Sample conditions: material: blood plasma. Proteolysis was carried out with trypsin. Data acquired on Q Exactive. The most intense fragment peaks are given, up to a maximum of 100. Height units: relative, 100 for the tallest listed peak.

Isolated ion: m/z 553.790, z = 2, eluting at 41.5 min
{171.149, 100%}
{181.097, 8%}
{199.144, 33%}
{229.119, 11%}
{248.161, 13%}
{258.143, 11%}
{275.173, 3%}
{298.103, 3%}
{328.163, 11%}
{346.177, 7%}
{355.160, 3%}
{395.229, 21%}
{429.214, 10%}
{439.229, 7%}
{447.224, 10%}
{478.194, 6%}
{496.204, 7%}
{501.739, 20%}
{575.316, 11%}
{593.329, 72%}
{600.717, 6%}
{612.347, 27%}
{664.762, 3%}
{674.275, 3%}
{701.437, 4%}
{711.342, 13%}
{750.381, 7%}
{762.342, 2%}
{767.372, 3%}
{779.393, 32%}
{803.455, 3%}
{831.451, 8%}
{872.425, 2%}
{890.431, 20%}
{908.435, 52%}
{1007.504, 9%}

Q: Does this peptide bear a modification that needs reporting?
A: Modifications to report: none.

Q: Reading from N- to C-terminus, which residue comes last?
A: K = lysine.

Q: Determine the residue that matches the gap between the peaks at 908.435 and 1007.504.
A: That is a gap of 99.069, so it matches valine (V) (residue mass 99.068).

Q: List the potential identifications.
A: VVEGEPTFTK [0.99]

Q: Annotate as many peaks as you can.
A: a2 = 171.149; b2 = 199.144; int. VE = 229.119; y2 = 248.161; int. PTF-H2O = 328.163; int. PTF = 346.177; y3 = 395.229; int. PTFT = 447.224; y5-H2O = 575.316; y5 = 593.329; y7 = 779.393; y8-H2O = 890.431; y8 = 908.435; y9 = 1007.504

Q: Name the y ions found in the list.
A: y2, y3, y5, y7, y8 and y9.

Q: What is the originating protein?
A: Periostin isoform X1 (postna, A0ABM3CHZ7), residues 733 to 742.

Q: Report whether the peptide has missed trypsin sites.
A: No site was missed.